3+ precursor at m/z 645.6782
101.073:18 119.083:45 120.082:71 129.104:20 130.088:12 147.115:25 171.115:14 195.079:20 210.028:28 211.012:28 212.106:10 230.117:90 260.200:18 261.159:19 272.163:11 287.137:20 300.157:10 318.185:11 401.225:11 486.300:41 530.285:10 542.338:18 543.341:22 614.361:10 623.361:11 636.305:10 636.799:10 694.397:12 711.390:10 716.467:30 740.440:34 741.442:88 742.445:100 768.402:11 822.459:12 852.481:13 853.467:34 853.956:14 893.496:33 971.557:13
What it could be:
  TQGLNTAENIAQAHPEIK, 0.99
Mods: none | Theoretical neutral mass: 1933.9858 Da | Cleavages seen: 10 of 17 | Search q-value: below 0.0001 | Measured neutral mass: 1934.013 Da | Residues the ladder does not order: T1-Q2, N5-I10, P15-E16
Fragment annotation:
101.073 18 imm(Q)
119.083 45 ?
120.082 71 ?
129.104 20 y1-H2O
130.088 12 y1-NH3
147.115 25 y1
171.115 14 ?
195.079 20 ?
210.028 28 ?
211.012 28 ?
212.106 10 b2-H2O
230.117 90 b2
260.200 18 y2
261.159 19 ?
272.163 11 ?
287.137 20 b3
300.157 10 ?
318.185 11 ?
401.225 11 ?
486.300 41 y4
530.285 10 ?
542.338 18 ?
543.341 22 ?
614.361 10 ?
623.361 11 y5
636.305 10 ?
636.799 10 ?
694.397 12 y6
711.390 10 ?
716.467 30 ?
740.440 34 ?
741.442 88 ?
742.445 100 ?
768.402 11 y14^2
822.459 12 y7
852.481 13 ?
853.467 34 ?
853.956 14 ?
893.496 33 y8
971.557 13 ?

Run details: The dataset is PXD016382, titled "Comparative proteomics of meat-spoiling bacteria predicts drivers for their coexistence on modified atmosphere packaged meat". Conditions of this sample: material: bacterial cells; medium: meat simulation medium; time: exponential growth phase. The peptides result from digestion with trypsin. Note that the data were acquired on Q Exactive HF-X with HCD fragmentation.